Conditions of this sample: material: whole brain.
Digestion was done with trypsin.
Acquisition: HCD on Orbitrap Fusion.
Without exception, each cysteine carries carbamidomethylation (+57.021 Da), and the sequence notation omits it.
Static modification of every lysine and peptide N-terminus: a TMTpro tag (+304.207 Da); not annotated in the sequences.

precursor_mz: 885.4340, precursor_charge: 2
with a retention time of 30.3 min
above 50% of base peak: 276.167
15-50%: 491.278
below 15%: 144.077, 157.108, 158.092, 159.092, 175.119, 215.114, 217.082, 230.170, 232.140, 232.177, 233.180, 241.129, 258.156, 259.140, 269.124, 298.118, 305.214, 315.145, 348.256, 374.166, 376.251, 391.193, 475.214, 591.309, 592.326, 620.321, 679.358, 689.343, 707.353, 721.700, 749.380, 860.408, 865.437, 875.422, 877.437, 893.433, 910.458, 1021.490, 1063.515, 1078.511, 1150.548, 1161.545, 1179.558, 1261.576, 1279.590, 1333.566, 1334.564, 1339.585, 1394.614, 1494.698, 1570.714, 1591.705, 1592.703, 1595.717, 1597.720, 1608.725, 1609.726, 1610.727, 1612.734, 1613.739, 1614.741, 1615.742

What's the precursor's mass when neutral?
1768.853 Da. Working: subtract the proton mass 1.00728 from the m/z, then multiply by 2.

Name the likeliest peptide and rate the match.
  ADESWQGTVTDTR (firm)

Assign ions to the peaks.
276.167: y2; 491.278: b2; 175.119: y1; 707.353: b4; 1279.590: y11; 620.321: b3; 376.251: b1; 259.140: y2-NH3; 1150.548: y10; 158.092: y1-NH3; 305.214: tag ion; 348.256: a1; 159.092: imm(W); 749.380: y7; 865.437: a5; 893.433: b5; 1021.490: b6; 258.156: y2-H2O; 689.343: b4-H2O; 875.422: b5-H2O; 391.193: y3; 1394.614: y12; 877.437: y8; 1494.698: b11; 1261.576: y11-H2O; 1063.515: y9; 1161.545: b8-H2O; 1078.511: b7; 860.408: y8-NH3; 475.214: y4-NH3; 217.082: internal ES; 157.108: y1-H2O; 591.309: y5; 592.326: a3; 1179.558: b8; 315.145: internal WQ; 679.358: a4; 374.166: y3-NH3

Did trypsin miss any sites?
No, none.

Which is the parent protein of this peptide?
Calsyntenin-3 (Clstn3, Q8R553), residues 685 to 697.

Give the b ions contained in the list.
b1, b2, b3, b4, b5, b6, b7, b8 and b11.